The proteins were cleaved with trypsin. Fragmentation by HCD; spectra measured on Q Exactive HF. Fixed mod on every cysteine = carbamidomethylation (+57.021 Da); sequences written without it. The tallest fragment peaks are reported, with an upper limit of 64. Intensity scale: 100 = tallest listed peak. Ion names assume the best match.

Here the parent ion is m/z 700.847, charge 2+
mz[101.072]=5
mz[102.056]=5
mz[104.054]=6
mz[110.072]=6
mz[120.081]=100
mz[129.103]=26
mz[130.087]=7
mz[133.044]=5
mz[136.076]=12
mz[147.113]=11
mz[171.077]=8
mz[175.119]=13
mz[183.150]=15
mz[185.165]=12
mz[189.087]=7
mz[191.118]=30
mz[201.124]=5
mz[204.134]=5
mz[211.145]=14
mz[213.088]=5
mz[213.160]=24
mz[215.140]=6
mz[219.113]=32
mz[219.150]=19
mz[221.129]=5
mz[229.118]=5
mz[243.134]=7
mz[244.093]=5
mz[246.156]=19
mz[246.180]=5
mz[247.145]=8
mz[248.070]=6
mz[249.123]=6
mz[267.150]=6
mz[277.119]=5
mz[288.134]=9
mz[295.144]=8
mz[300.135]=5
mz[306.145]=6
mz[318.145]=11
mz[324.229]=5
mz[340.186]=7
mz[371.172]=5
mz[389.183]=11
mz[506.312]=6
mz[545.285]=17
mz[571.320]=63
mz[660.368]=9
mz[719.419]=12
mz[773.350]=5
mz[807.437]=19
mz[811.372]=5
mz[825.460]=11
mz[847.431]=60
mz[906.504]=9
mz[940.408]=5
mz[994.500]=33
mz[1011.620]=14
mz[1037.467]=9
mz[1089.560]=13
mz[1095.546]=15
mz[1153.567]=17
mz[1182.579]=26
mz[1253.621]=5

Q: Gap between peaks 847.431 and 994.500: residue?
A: For a gap of 147.069, the match is phenylalanine (F), with residue mass 147.068.

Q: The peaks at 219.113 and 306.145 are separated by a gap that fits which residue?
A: The gap comes to 87.032. The residue that fits is serine (S), residue mass 87.032.

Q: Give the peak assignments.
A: immonium F = 120.081, y5 = 571.320, y7 = 847.431, y8 = 994.500, b2 = 219.113, a2 = 191.118, y10 = 1182.579, y2 = 246.156, y9 = 1095.546, y1 = 175.119, b4-H2O = 389.183, b3-H2O = 288.134, int FF = 295.144, int ST-H2O = 171.077, int ST = 189.087, int FF-CO = 267.150, int TF = 249.123, b3 = 306.145, y11 = 1253.621, immonium E = 102.056, int VE = 229.118, int VE-CO = 201.124, int FE = 277.119, int TF-CO = 221.129

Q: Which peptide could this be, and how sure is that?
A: FASTFFEPVEAR - secure, 99%

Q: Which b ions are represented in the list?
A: b2 and b3.

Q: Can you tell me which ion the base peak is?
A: Peak m/z 120.081 -> immonium F: the immonium ion of phenylalanine.

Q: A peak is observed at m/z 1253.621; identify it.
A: The m/z 1253.621 peak is y11, meaning the last 11 residues (ASTFFEPVEAR), charge 1+.